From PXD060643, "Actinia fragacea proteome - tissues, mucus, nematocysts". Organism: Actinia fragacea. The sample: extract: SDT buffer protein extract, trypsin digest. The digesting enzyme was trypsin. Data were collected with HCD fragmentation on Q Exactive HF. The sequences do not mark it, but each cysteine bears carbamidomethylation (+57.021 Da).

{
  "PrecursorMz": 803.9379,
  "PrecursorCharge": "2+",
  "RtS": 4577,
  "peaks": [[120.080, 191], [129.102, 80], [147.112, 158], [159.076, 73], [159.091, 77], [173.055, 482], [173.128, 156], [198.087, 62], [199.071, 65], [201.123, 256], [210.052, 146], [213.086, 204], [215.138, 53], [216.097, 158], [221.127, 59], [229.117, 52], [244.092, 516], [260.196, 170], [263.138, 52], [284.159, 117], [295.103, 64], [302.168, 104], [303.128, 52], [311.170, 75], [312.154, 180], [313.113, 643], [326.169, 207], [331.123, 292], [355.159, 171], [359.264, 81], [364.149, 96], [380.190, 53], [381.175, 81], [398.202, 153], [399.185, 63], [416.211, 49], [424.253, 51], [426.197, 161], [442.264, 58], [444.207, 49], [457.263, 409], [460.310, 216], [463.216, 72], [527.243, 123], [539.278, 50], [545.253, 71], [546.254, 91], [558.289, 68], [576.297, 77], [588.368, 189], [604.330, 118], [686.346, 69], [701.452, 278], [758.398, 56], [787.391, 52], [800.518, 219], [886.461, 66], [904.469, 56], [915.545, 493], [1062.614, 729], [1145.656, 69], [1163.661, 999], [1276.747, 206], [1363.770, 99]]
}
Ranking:
- DGASLTFDVLQTVLK, probability 0.99
Mass error: -0.1 ppm
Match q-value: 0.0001
From protein: DELTA-actitoxin-Afr1c (A0A515MEN7)
Cleavage: one end was not made by the enzyme
Explained peaks:
* 120.080 = immonium F
* 129.102 = y1-H2O
* 147.112 = y1
* 159.076 = int AS
* 173.055 = b2
* 173.128 = int SL-CO
* 201.123 = int SL
* 215.138 = int LT
* 216.097 = a3
* 244.092 = b3
* 260.196 = y2
* 284.159 = int SLT-H2O
* 302.168 = int SLT
* 303.128 = a4
* 313.113 = b4-H2O
* 331.123 = b4
* 359.264 = y3
* 364.149 = int TFD
* 416.211 = a5
* 426.197 = b5-H2O
* 442.264 = int VLQT
* 444.207 = b5
* 460.310 = y4
* 463.216 = int TFDV
* 527.243 = b6-H2O
* 545.253 = b6
* 588.368 = y5
* 701.452 = y6
* 800.518 = y7
* 915.545 = y8
* 1062.614 = y9
* 1145.656 = y10-H2O
* 1163.661 = y10
* 1276.747 = y11
* 1363.770 = y12